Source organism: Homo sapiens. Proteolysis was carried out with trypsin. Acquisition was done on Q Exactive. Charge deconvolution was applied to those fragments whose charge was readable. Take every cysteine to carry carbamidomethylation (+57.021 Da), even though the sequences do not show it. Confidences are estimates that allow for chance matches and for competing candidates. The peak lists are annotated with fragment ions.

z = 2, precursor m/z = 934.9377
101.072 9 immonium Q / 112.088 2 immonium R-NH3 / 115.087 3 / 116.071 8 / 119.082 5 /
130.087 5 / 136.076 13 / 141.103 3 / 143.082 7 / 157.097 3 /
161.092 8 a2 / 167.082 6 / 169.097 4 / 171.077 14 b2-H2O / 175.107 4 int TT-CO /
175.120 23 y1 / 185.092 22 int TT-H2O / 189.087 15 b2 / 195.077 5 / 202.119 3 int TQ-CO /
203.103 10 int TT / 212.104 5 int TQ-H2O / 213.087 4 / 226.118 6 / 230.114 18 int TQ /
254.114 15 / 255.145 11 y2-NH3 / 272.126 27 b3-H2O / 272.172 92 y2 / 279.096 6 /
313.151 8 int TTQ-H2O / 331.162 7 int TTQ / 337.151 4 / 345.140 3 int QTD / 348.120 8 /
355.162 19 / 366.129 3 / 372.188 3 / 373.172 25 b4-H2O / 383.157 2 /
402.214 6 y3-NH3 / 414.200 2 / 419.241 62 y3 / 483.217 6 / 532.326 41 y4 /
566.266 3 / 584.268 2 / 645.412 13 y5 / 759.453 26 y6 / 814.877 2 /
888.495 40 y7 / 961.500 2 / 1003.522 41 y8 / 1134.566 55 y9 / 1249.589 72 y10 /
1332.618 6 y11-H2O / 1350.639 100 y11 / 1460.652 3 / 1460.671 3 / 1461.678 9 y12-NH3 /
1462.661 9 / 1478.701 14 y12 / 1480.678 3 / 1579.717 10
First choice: STTTQTDMDENILFPR
Assignment confidence: very high
PTMs: none
Monoisotopic mass: 1867.8622 Da
Precursor error: -0.7 ppm
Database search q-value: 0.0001
From protein: Protein FAM83D (FAM83D, Q9H4H8)
Position in protein: 439-454
Taxon: Homo sapiens
Neutral mass: 1867.861 Da
Order not shown by the fragments: S1-T2